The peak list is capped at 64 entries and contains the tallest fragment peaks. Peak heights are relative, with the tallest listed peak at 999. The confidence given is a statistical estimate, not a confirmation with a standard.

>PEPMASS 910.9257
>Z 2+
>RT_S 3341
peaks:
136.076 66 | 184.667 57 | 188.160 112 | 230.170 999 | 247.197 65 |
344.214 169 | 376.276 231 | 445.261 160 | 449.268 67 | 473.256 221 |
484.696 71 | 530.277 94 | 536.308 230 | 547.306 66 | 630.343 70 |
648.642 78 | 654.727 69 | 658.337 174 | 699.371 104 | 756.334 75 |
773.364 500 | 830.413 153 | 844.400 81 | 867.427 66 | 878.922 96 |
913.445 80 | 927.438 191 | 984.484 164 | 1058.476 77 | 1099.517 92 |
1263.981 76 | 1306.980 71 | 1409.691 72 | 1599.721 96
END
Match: [TMT6plex]-NEGQDAM[Oxidation]MYC[Carbamidomethyl]K[TMT6plex]
Match probability: 95%
Mass error: +3.3 ppm | Explained intensity: 81% | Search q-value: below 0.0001 | From protein: Neuroplastin (Nptn, P97300) | Residues: 249-259 | Neutral mass: 1819.837 Da | Order not fixed by the main ion series: none
Annotated peaks: {"imm(Y)": 136.076, "cleaved tag": 230.170, "b1": 344.214, "y1": 376.276, "a2": 445.261, "b2": 473.256, "b3": 530.277, "y2": 536.308, "a4": 630.343, "b4": 658.337, "y3": 699.371, "b5-NH3": 756.334, "b5": 773.364, "y4": 830.413, "b6": 844.400, "precursor-CH4SO^2": 878.922, "y5-CH4SO": 913.445, "b7-CH4SO": 927.438, "y6-CH4SO": 984.484, "b8-CH4SO": 1058.476, "y7-CH4SO": 1099.517}

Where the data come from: The analysed material came from Mus musculus. Sample conditions: material: spinal cord, Triton X-100 insoluble fraction; extract: 0.5% Triton X-100 insoluble fraction. Proteolysis: trypsin. MS/MS acquired on Orbitrap Fusion Lumos.